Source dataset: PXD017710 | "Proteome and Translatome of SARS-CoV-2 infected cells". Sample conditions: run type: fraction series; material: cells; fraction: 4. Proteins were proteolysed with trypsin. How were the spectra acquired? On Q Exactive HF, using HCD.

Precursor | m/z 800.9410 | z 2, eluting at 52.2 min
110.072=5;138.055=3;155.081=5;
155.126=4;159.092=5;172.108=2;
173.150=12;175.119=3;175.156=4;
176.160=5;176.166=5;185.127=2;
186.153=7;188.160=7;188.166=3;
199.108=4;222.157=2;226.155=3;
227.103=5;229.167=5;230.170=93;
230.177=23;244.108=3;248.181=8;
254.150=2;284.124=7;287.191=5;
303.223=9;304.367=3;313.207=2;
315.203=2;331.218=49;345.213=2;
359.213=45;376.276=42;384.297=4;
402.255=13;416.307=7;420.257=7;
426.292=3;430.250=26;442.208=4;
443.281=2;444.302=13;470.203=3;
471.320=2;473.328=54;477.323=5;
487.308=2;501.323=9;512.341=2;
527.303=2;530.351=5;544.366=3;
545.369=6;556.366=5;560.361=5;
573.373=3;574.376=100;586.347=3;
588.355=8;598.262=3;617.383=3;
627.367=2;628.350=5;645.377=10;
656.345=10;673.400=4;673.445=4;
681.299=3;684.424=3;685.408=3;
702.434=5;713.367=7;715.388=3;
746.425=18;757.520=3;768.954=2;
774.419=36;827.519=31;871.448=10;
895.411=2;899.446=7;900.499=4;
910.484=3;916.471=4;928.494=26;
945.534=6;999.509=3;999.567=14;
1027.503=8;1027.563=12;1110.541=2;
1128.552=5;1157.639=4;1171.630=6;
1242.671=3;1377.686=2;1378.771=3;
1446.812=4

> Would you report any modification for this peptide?
Yes, the peptide has a TMT 6/10/11-plex tag on the N-terminus and a TMT 6/10/11-plex tag on K10.

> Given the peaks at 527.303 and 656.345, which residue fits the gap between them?
The gap comes to 129.042. The residue that fits is glutamate (E), residue mass 129.043.

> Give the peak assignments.
376.276,y1
473.328,y2
574.376,y3
702.434,y4
945.534,y6
1171.630,y8
1242.671,y9
359.213,b1
430.250,b2
527.303,b3
656.345,b4
713.367,b5
899.446,b6
1027.503,b7
1128.552,b8
556.366,y3-H2O
684.424,y4-H2O
685.408,y4-NH3
1110.541,b8-H2O
331.218,a1
402.255,a2
628.350,a4
871.448,a6
999.509,a7
199.108,internal TP
227.103,internal PE
244.108,internal GW
284.124,internal PEG
470.203,internal PEGW
598.262,internal PEGWQ
159.092,imm W
230.170,cleaved tag

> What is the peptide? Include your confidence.
(tmt)-EAPEGWQTPK(tmt)
Confidence in the match: almost certain, 99%
Likely also present: (tmt)-TIGSGEPGVPTK(tmt), 2+, precursor 800.97. Ions: b2 444.302, y2 477.323, b3 501.323, b4 588.355, b5 645.377, y4 673.445, b6 774.419, y6 827.519, b8 928.494, b9 1027.563, y10 1157.639